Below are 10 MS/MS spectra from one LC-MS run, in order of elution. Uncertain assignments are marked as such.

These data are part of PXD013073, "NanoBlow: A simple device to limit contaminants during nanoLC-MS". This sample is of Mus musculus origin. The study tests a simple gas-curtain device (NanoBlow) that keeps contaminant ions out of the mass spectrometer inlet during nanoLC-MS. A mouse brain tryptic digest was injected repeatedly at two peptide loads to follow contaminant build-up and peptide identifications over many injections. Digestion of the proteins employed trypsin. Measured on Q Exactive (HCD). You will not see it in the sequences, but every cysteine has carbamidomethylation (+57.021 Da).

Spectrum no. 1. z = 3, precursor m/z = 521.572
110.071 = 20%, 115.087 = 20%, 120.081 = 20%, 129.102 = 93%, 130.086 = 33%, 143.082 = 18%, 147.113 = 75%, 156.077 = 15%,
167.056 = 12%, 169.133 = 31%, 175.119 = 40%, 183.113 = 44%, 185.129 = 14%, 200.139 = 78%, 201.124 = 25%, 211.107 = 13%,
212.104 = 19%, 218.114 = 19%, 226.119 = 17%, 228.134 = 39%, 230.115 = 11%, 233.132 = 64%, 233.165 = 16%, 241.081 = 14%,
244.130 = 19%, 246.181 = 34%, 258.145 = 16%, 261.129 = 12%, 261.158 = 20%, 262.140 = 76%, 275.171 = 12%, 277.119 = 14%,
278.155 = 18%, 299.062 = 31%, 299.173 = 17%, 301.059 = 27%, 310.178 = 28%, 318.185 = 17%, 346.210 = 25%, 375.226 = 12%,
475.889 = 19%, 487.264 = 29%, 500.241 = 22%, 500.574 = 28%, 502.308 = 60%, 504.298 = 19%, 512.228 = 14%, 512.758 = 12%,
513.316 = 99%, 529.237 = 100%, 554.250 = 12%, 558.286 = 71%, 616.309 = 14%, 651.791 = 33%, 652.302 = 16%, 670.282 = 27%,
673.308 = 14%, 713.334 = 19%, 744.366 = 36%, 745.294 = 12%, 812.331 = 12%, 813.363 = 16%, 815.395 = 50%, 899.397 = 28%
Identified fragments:
129.102: y1-H2O
130.086: y1-NH3
147.113: y1
233.132: a2
258.145: y2-NH3
261.129: b2
275.171: y2
346.210: y3
500.241: p-CH4SO^3
500.574: p-CH4SO^3 iso1
558.286: y5
651.791: y12^2
673.308: y6
Ranking: {"M(ox)LGGEEEKDPDAQK": "90%"}
Modifications: oxidation on M1
Intensity explained: 26%
Taxon: Mus musculus

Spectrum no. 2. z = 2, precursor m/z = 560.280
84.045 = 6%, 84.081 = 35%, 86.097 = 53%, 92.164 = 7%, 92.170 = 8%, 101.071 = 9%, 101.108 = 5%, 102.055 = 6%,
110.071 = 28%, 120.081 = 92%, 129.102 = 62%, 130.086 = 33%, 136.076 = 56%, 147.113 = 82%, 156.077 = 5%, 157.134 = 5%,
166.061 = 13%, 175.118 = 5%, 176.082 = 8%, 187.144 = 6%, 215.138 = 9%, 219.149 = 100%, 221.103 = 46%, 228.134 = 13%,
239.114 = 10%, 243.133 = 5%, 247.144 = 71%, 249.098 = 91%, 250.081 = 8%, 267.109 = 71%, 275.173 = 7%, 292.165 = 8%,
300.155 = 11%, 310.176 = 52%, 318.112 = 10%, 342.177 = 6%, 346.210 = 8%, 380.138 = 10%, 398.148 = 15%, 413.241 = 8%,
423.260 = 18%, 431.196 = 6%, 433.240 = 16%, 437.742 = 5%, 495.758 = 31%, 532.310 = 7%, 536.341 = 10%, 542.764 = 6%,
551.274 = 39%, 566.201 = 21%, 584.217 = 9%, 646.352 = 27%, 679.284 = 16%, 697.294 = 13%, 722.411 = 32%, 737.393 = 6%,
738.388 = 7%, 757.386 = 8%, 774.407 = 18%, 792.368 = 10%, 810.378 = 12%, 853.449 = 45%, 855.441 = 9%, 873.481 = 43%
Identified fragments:
84.045: immonium E-H2O
84.081: immonium K-NH3
86.097: immonium L/I
101.108: immonium K
102.055: a1
110.071: immonium H
129.102: y1-H2O
130.086: y1-NH3
136.076: immonium Y
147.113: y1
215.138: internal EI-CO
239.114: a2
243.133: internal EI
249.098: b2-H2O
267.109: b2
292.165: y2-H2O
300.155: internal GEI
310.176: y2
318.112: internal MGE
380.138: b3-H2O
398.148: b3
413.241: internal GEIL
423.260: y3
431.196: internal MGEI
495.758: y8^2
536.341: y4
551.274: p-H2O^2
566.201: b5-H2O
584.217: b5
679.284: b6-H2O
697.294: b6
722.411: y6
792.368: b7-H2O
810.378: b7
853.449: y7
Ranking: {"EHMGEILYK": "99%"}
Modifications: none
Intensity explained: 62%
Taxon: Mus musculus
Another precursor seems to contribute: FVVQNVSAQK (2+, m/z 560.32): b2 247.144, y2 275.173, b3 346.210, y4 433.240, y5 532.310, y6 646.352, y7 774.407, y8 873.481

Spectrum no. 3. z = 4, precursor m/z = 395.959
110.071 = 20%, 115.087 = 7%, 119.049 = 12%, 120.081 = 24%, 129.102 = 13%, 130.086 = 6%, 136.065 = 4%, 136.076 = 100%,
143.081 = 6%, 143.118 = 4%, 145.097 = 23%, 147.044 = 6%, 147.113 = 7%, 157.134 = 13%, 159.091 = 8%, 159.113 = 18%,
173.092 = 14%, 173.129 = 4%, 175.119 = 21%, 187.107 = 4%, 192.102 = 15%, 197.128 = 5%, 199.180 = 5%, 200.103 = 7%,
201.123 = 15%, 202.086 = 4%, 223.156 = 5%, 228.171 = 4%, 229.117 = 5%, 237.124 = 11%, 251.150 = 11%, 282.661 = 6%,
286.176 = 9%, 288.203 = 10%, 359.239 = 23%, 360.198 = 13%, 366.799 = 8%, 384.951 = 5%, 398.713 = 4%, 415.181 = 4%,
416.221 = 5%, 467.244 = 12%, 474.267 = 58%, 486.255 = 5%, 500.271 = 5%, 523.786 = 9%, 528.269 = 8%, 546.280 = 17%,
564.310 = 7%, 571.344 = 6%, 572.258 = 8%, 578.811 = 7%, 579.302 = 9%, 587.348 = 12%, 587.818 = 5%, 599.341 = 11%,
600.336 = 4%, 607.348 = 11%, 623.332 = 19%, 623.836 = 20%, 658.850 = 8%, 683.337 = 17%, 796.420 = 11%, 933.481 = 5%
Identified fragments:
110.071: immonium H
136.076: immonium Y
159.091: immonium W
175.119: y1
237.124: a2
360.198: y3
398.713: y6^2
467.244: y7^2
523.786: y8^2
528.269: y4-H2O
546.280: y4
579.302: y9-NH3^2
587.818: y9^2
623.332: y10^2
623.836: y10^2 iso1
658.850: y11^2
683.337: y5
796.420: y6
933.481: y7
Ranking: {"YTAAQLHLHWGQR": "99%"}
Modifications: none
Intensity explained: 42%

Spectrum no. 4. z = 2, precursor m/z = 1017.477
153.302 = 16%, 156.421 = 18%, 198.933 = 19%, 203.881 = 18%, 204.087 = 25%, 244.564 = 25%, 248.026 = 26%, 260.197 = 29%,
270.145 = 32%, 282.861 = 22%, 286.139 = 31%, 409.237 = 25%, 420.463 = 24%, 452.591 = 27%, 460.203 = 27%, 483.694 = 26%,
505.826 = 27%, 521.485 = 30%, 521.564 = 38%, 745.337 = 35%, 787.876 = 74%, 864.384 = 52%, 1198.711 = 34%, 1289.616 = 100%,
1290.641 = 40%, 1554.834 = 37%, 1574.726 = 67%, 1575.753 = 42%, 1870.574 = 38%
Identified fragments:
260.197: y2
270.145: b3-H2O
286.139: internal LGD
460.203: b5
745.337: b8
787.876: y16^2
864.384: y9
1289.616: y13
1574.726: y16
Ranking: {"SSLGDPTSPSQLGCGAGSDLK": "60%", "anything else": "40%"}

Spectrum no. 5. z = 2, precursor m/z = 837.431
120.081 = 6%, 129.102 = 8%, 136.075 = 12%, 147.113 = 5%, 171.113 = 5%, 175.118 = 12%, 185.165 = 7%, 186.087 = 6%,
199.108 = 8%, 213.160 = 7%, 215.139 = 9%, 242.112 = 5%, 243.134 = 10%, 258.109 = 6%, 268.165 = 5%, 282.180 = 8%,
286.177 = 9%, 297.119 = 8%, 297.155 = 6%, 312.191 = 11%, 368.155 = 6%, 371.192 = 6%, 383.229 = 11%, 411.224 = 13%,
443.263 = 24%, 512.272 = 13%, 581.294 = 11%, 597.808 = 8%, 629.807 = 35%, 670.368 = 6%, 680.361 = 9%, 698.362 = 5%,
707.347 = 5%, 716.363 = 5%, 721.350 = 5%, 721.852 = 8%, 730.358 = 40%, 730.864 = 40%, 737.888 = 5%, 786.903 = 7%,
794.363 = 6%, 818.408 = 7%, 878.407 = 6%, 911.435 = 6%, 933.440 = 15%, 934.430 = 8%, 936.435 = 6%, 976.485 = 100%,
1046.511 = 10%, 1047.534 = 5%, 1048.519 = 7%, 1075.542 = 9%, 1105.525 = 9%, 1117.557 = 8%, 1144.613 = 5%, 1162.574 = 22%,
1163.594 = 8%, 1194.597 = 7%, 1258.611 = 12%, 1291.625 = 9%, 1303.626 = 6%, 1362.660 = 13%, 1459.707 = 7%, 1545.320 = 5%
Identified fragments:
136.075: immonium Y
171.113: a2
175.118: y1
199.108: b2
258.109: internal GEA
282.180: internal PLA
312.191: b3
371.192: internal EAVA
383.229: b4
411.224: internal PLAE
512.272: b5
581.294: b6-H2O
680.361: b7-H2O
698.362: b7
716.363: y7
786.903: y15^2
976.485: y9
1075.542: y10
1162.574: y11
1291.625: y12
1362.660: y13
Ranking: {"TPLAESVPYGEAVANR": "99%"}
Modifications: none
Intensity explained: 41%
Taxon: Mus musculus

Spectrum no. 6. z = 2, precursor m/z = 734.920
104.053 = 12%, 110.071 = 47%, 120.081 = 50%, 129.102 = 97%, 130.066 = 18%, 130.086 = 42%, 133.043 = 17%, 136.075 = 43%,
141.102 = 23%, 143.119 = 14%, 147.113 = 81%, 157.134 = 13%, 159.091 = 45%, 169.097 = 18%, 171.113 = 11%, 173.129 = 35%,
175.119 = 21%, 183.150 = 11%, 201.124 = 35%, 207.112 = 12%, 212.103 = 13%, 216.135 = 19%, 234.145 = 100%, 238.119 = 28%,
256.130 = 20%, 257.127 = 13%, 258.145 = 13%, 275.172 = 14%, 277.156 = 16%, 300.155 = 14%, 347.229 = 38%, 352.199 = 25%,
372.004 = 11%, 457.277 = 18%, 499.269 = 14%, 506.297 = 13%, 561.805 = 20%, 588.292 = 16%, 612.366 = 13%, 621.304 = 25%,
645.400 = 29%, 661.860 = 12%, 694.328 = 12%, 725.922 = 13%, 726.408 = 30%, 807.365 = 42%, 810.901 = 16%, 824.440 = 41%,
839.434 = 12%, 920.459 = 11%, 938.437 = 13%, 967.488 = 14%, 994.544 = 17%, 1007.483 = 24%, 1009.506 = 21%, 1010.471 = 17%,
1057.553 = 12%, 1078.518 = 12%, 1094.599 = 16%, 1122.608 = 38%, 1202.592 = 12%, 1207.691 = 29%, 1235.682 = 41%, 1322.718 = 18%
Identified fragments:
129.102: y1-H2O
130.086: y1-NH3
143.119: a2
147.113: y1
159.091: immonium W
171.113: b2
173.129: internal LS-CO
201.124: internal LS
216.135: y2-H2O
234.145: y2
347.229: y3
457.277: y4-H2O
561.805: b10^2
612.366: b5
645.400: y6
661.860: b12^2
725.922: p-H2O^2
726.408: p-NH3^2
824.440: b7
994.544: b9
1122.608: b10
1207.691: a11
1235.682: b11
1322.718: b12
Ranking: {"LGWVRPDLGQLSK": "99%"}
Modifications: none
Intensity explained: 53%
Taxon: Mus musculus

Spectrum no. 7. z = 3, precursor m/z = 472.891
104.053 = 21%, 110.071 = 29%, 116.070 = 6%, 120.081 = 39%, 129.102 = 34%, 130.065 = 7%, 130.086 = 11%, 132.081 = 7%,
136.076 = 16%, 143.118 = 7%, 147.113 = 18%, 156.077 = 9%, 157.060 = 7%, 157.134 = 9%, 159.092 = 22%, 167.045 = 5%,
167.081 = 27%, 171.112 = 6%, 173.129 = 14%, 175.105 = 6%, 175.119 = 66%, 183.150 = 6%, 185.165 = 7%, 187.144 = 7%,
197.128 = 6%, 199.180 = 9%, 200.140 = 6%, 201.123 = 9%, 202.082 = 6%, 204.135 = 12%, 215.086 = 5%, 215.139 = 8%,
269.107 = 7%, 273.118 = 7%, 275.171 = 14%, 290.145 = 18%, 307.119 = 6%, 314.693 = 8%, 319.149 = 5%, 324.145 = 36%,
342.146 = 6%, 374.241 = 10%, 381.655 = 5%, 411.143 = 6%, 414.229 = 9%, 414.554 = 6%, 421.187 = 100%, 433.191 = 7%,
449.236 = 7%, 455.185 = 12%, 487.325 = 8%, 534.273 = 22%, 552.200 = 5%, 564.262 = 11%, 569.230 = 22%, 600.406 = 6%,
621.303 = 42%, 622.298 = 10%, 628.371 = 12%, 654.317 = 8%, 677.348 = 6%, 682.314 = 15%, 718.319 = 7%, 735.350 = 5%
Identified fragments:
104.053: immonium M
110.071: immonium H
159.092: immonium W
173.129: internal SL-CO
175.119: y1
201.123: internal SL
202.082: internal NS
269.107: internal HM
273.118: y2-NH3
290.145: y2
324.145: b2
421.187: y3
433.191: b7-H2O^2
455.185: b3
534.273: y4
552.200: b4-NH3
564.262: b9^2
569.230: b4
621.303: y5
654.317: a5
682.314: b5
718.319: y6-NH3
735.350: y6
Ranking: {"WHMNLNSLMDR": "99%"}
Modifications: none
Intensity explained: 55%
Taxon: Mus musculus

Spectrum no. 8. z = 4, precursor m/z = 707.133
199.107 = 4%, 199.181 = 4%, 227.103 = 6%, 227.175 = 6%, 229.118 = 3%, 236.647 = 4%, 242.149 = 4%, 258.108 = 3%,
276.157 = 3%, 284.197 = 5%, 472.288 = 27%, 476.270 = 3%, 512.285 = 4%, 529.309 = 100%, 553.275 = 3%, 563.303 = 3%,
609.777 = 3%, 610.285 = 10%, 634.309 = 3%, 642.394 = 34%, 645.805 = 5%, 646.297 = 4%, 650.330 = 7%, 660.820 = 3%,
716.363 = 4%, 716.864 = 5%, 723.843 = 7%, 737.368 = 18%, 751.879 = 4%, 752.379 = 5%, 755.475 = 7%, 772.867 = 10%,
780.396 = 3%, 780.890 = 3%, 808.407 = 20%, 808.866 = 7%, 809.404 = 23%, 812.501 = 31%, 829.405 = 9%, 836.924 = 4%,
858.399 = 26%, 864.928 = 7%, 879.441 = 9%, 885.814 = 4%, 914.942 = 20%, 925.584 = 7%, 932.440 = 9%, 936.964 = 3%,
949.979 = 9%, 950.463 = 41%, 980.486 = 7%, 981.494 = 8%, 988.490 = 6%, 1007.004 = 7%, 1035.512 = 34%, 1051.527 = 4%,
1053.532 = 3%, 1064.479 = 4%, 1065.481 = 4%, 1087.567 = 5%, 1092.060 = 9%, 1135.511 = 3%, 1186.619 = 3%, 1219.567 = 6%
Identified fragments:
199.107: internal PE-CO
199.181: internal LL-CO
227.103: internal PE
227.175: internal LL
236.647: y4^2
242.149: internal ALG
284.197: internal AVL
472.288: y4
512.285: y5-NH3
529.309: y5
642.394: y6
755.475: y7
808.866: b16^2
812.501: y8
858.399: b17^2
914.942: b18^2
925.584: y9
950.463: b19^2
1007.004: b20^2
1035.512: b21^2
1092.060: b22^2
Ranking: {"GNPEPSVHCARPEGGAVLALGLLGPVTR picked at isotope +1": "90%"}
Modifications: only the fixed ones
Intensity explained: 59%

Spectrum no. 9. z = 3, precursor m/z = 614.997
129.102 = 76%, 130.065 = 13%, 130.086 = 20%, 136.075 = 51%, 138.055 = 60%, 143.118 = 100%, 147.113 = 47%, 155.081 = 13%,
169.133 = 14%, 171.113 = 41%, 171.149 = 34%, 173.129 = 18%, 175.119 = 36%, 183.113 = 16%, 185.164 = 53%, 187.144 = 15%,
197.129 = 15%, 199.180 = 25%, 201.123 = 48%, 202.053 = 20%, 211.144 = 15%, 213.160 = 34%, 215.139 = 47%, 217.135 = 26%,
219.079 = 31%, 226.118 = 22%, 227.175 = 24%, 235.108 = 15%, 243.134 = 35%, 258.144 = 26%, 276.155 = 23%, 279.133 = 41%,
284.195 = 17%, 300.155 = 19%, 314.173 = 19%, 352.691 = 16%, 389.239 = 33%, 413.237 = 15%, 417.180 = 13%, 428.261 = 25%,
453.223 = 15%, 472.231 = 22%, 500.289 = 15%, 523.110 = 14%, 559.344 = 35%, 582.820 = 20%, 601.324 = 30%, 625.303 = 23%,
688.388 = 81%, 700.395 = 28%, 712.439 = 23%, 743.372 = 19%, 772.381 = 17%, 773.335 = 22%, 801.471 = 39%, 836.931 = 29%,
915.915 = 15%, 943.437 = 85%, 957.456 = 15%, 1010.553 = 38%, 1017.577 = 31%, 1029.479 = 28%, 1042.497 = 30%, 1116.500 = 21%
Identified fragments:
129.102: y1-H2O
130.086: y1-NH3
143.118: a2
147.113: y1
171.113: b2
258.144: y2-H2O
276.155: y2
284.195: internal AVL
300.155: internal EAV
314.173: internal LEA
389.239: y3
413.237: internal VLEA
559.344: y5
601.324: y11^2
688.388: y6
801.471: y7
836.931: y15^2
943.437: b9
1042.497: b10
Ranking: {"GIVDKEEGDVLEAVLEK": "99%"}
Modifications: none
Intensity explained: 40%
Taxon: Mus musculus

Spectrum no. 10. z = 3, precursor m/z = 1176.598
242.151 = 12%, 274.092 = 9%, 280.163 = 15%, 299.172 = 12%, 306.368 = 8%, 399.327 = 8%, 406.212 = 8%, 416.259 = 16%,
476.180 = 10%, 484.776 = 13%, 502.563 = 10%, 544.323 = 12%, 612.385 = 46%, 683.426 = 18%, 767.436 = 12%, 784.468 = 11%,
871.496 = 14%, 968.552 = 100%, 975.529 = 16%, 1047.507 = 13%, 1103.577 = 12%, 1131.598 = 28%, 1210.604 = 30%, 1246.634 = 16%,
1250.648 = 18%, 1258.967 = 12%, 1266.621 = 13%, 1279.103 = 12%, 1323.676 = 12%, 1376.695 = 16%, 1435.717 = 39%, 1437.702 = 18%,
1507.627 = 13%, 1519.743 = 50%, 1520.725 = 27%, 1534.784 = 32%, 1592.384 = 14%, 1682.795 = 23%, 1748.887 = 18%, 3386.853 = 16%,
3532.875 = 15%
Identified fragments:
242.151: internal QL
299.172: b3
416.259: y3
484.776: y9^2
612.385: y5
683.426: y6
767.436: b7
784.468: y7
871.496: y8
968.552: y9
1131.598: y10
1210.604: b12
1246.634: y11
1435.717: b14
1437.702: y27^2
1519.743: y14
1682.795: y15
Ranking: {"VQAINQLGSSPDPQPVTLYSGEDYPSTAPVIQR": "90%"}
Modifications: none
Intensity explained: 57%
Taxon: Mus musculus